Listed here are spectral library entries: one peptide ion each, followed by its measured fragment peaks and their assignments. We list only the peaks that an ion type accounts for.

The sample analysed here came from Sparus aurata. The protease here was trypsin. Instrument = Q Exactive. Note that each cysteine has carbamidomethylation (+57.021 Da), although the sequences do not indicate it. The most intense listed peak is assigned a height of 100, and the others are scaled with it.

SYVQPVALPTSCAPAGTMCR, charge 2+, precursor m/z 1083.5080
169.133	5	internal-PV-CO
197.128	7	internal-PV
223.108	20	a2
228.134	9	internal-VQ
251.102	24	b2
268.165	17	internal-PVA
325.187	3	internal-VQP
350.171	7	b3
381.249	4	internal-PVAL
478.228	5	b4
792.347	15	y7
863.385	4	y8
1023.412	4	y9
1110.452	3	y10
1290.531	3	y12-H2O
1308.548	100	y12
1421.633	23	y13
1492.664	20	y14
1591.751	5	y15
1688.789	44	y16
Match probability: 99%

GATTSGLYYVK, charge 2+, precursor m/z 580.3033
84.081	58	immonium K-NH3
86.097	31	immonium L/I
101.071	54	a2
129.066	26	b2
129.102	59	y1-H2O
130.086	100	y1-NH3
136.075	81	immonium Y
147.112	80	y1
212.103	31	b3-H2O
230.113	35	b3
246.180	61	y2
409.244	58	y3
572.306	62	y4
742.409	61	y6
829.441	71	y7
930.482	43	y8
Match probability: 99%

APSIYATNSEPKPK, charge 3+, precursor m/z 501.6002
129.102	100	y1-H2O
130.086	41	y1-NH3
136.076	54	immonium Y
141.102	36	a2
147.113	44	y1
169.097	30	b2
226.154	58	y2-H2O
244.165	72	y2
256.128	14	b3
280.167	24	internal-PSI-H2O
298.176	17	internal-PSI
469.312	69	y4
685.386	26	y6
799.426	19	y7
971.509	18	y9
Match probability: 99%

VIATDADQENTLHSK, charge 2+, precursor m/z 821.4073
185.165	90	a2
213.159	100	b2
234.144	24	y2
284.197	27	b3
371.204	22	y3
699.375	23	y6
938.468	17	y8-H2O
939.450	28	y8-NH3
956.471	20	y8
1071.508	34	y9
1257.574	49	y11
1358.612	23	y12
1429.655	47	y13
Match probability: 99%